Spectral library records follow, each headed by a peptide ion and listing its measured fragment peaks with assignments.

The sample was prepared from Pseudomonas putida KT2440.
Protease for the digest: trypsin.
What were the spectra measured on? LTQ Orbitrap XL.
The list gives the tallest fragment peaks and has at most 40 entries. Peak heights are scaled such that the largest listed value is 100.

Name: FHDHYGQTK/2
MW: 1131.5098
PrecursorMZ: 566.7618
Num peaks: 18
84.081 35 imm. K-NH3
110.071 69 imm. H
129.102 62 y1-H2O
147.113 44 y1
166.060 17
175.118 12
248.159 12 y2
257.138 5 a2
284.172 34
285.134 100 b2
421.258 20
493.229 67 y8++
543.773 12
544.283 19
557.756 18 precursor-H2O++
558.331 6
733.357 26 y6
848.393 55 y7
Probability correct: 0.99